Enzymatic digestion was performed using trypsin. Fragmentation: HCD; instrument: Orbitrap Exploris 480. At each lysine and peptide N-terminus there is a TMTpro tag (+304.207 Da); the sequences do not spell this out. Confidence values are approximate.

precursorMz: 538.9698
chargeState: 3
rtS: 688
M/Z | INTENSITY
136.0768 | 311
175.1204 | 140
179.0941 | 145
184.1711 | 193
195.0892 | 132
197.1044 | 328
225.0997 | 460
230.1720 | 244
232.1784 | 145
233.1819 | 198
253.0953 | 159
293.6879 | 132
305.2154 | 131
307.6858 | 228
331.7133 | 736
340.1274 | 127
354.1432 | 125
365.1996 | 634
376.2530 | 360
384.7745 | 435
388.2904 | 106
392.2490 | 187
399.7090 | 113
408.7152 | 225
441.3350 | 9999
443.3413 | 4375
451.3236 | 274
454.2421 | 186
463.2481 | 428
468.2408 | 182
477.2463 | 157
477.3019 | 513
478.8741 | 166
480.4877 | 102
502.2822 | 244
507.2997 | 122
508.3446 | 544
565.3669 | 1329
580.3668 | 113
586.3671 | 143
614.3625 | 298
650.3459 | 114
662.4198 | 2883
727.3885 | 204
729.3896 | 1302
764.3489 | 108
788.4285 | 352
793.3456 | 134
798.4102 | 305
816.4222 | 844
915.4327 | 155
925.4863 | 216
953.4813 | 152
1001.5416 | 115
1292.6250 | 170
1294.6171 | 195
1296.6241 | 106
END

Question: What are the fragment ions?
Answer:
  305.2154 intact tag
  307.6858 b3++
  331.7133 y4++
  340.1274 int. HDS
  354.1432 int. THD
  365.1996 b4++
  376.2530 b1
  399.7090 b5-H2O++
  408.7152 b5++
  451.3236 y1
  468.2408 b6-H2O++
  477.2463 b6++
  477.3019 b2
  508.3446 y2
  565.3669 y3
  586.3671 a3
  614.3625 b3
  662.4198 y4
  729.3896 b4
  788.4285 a5
  798.4102 b5-H2O
  816.4222 b5
  925.4863 a6
  953.4813 b6
  1001.5416 y7

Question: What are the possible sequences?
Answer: ATHDSHPGGK, 99%

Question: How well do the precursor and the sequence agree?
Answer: Theory gives m/z 538.9663; the error is then +6.5 ppm.

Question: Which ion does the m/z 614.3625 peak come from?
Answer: For m/z 614.3625, the assignment is b3: the first 3 residues (ATH), charge 1+.